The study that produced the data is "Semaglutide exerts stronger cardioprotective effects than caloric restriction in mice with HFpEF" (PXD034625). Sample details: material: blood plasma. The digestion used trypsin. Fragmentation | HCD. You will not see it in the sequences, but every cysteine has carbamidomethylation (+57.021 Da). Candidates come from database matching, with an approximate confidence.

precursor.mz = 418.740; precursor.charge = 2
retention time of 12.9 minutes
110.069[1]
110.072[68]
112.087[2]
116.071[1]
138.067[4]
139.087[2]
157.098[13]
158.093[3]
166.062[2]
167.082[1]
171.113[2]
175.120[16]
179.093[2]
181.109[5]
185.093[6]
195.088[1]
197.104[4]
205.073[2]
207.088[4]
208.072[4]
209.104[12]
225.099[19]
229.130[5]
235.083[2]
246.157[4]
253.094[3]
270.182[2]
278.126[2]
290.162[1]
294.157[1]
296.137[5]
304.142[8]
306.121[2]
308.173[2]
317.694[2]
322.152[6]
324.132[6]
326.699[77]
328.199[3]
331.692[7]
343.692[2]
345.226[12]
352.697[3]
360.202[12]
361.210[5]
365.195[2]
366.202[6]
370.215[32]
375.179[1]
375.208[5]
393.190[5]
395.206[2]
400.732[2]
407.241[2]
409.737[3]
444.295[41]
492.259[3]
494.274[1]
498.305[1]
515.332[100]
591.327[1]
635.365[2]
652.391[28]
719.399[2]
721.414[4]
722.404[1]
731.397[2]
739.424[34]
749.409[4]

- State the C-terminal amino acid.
  Arginine (R)

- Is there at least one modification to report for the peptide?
  Negative.

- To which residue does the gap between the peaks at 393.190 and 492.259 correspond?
  The interval measures 99.069 and matches valine (V), residue mass 99.068.

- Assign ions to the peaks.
  515.332: y5 | 326.699: y6²⁺ | 110.072: imm. H | 444.295: y4 | 739.424: y7 | 370.215: y7²⁺ | 652.391: y6 | 225.099: int. SH | 175.120: y1 | 157.098: a2 | 209.104: int. HA | 345.226: y3 | 304.142: b3-H2O | 185.093: b2 | 322.152: b3 | 181.109: int. HA-CO | 229.130: y2-NH3 | 296.137: int. SHA | 361.210: y7-H2O²⁺ | 393.190: b4 | 246.157: y2 | 197.104: int. SH-CO | 721.414: y7-H2O | 207.088: int. SH-H2O | 328.199: y3-NH3 | 158.093: y1-NH3 | 409.737: prec-H2O²⁺ | 492.259: b5 | 270.182: int. AVV | 308.173: int. HAV | 395.206: int. SHAV | 171.113: int. AV | 407.241: int. HAVV | 278.126: int. SHA-H2O | 365.195: a4 | 635.365: y6-NH3 | 112.087: imm. R-NH3 | 498.305: y5-NH3 | 167.082: b2-H2O | 294.157: a3 | 375.179: b4-H2O | 722.404: y7-NH3 | 591.327: b6

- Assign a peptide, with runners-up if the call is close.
  PSHAVVAR (prob. 0.99)

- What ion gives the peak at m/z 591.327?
  At m/z 591.327: b6, corresponding to the first 6 residues (PSHAVV), charge 1+.

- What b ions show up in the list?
  b2, b3, b4, b5 and b6.